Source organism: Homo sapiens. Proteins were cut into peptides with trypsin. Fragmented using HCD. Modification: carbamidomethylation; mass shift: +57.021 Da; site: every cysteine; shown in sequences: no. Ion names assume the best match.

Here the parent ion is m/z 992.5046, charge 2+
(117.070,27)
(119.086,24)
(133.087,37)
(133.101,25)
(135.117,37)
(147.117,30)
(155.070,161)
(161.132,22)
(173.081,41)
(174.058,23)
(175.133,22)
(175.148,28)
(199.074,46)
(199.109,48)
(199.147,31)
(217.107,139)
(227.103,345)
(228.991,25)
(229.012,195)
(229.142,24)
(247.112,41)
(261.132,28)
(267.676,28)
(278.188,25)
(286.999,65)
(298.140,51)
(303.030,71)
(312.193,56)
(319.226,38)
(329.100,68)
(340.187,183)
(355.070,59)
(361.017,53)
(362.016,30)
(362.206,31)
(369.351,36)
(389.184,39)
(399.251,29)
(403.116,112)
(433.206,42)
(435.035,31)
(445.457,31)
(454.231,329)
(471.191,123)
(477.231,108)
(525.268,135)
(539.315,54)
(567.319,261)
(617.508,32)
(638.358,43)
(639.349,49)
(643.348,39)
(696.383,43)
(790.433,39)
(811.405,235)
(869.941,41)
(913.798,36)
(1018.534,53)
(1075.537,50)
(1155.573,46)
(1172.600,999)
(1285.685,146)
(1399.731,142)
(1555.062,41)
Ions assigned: 362.206 y3 +NTK, 477.231 y4 +D, 790.433 y7 +SLI, 1018.534 y9 +PM, 1075.537 y10 +G, 1172.600 y11 +P, 1285.685 y12 +L, 643.348 y12++, 1399.731 y13 +N, 1155.573 y11-NH3, 298.140 int. APE, 340.187 int. PEI, 454.231 int. PEIN, 567.319 int. PEINL
Top candidate: [+43.0058]-MAPEINLPGPMSLIDNTK (confidence 99%)
Modifications: carbamylation on the N-terminus | Calculated mass: 1982.9805 Da | Mass error: +7.1 ppm | Bonds covered: 8 of 17 | From protein: Guanylate-binding protein 2 (GBP2, P32456) | Taxon: Homo sapiens | Order not shown by the fragments: M1-I5, P10-M11, S12-I14, N16-K18